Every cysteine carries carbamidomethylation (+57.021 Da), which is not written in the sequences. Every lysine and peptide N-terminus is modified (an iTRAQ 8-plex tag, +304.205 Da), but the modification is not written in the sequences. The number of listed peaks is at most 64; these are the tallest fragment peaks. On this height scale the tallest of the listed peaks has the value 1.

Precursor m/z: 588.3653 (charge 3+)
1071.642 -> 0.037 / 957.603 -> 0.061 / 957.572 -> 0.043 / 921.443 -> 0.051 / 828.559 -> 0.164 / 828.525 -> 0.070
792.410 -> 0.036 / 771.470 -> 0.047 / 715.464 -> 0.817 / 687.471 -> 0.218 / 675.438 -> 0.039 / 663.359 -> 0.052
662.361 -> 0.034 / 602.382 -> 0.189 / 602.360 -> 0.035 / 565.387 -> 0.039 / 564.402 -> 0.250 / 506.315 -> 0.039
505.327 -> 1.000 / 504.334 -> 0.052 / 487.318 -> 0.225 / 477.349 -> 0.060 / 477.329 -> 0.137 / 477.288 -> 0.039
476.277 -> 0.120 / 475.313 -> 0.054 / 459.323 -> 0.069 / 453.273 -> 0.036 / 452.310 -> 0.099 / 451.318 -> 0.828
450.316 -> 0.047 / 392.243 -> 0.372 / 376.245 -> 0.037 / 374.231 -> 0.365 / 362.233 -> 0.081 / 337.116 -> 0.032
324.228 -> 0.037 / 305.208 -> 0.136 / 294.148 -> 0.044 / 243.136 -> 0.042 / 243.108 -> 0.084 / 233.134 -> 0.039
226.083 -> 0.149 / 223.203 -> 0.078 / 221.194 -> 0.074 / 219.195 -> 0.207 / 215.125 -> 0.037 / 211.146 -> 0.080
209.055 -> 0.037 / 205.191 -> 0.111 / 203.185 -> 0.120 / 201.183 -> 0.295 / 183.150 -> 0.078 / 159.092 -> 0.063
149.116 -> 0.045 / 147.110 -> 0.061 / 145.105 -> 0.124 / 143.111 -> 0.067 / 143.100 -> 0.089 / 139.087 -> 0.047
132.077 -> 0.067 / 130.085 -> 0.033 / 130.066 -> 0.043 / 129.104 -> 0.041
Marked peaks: 183.15 -> LP-CO internal; 211.15 -> LP internal; 243.11 -> NQ internal; 243.14 -> LE internal; 324.23 -> LPL internal; 392.24 -> b1; 451.32 -> y1; 453.27 -> PLLE internal; 477.33 -> a2; 487.32 -> b2-H2O; 505.33 -> b2; 564.40 -> y2; 602.38 -> b3; 675.44 -> y3-NH3; 687.47 -> a4; 715.46 -> b4; 828.56 -> b5; 957.60 -> b6; 1071.64 -> b7
Proposed sequence: SLPLLENQIK (0.99)
Monoisotopic mass: 1762.0814 Da; Taxon: Felis catus; Observed mass: 1762.074 Da

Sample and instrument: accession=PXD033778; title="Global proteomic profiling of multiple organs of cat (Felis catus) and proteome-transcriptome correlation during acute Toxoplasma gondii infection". The sample originates from Felis catus. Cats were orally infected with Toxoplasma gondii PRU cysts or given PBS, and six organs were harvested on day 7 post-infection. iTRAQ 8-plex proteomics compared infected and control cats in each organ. Proteolysis: trypsin. Run on TripleTOF 5600.